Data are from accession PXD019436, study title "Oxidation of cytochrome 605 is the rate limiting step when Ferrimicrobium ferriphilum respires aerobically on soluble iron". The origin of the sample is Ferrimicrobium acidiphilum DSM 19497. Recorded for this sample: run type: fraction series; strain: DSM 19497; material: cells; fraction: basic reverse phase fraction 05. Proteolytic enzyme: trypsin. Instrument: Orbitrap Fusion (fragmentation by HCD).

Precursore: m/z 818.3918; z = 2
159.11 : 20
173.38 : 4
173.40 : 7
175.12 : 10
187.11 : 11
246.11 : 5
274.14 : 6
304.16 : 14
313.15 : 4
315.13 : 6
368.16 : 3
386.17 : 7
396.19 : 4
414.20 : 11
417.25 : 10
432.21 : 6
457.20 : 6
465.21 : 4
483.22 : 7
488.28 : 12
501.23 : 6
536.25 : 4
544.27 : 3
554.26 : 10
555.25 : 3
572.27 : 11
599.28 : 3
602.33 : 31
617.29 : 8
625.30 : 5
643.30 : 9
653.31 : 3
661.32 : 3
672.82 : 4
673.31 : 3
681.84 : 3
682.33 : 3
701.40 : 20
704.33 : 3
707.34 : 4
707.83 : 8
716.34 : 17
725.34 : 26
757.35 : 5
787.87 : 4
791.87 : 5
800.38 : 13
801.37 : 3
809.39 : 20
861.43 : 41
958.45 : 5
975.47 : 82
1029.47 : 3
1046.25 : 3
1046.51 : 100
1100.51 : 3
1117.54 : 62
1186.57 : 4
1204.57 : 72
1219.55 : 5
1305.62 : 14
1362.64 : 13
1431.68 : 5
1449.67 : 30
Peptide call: SVSGTSAANC[+57.0215]VNALQ[+0.9840]R [very high, 99%]
Mods: carbamidomethylation on C10 and deamidation on Q15
Molecular formula: C64H110N22O26S
Theoretical neutral mass: 1634.7682 Da
Precursor mass error: +0.5 ppm
Cleavages seen: 14 of 15
Species: Ferrimicrobium acidiphilum
Precursor neutral mass: 1634.769 Da
Order taken from the database: S1-V2
Interpreted peaks: [(159.11, "a2"), (175.12, "y1"), (187.11, "b2"), (246.11, "int SGT"), (274.14, "b3"), (304.16, "y2"), (313.15, "b4-18"), (414.20, "b5-18"), (417.25, "y3"), (432.21, "b5"), (488.28, "y4"), (501.23, "b6-18"), (572.27, "b7-18"), (602.33, "y5"), (643.30, "b8-18"), (661.32, "b8"), (672.82, "y13-18^2"), (673.31, "y13-17^2"), (701.40, "y6"), (716.34, "y14-18^2"), (725.34, "y14^2"), (757.35, "b9-18"), (809.39, "precursor-18^2"), (861.43, "y7"), (958.45, "y8-17"), (975.47, "y8"), (1029.47, "y9-17"), (1046.51, "y9"), (1100.51, "y10-17"), (1117.54, "y10"), (1186.57, "y11-18"), (1204.57, "y11"), (1219.55, "b13"), (1305.62, "y12"), (1362.64, "y13"), (1431.68, "y14-18"), (1449.67, "y14")]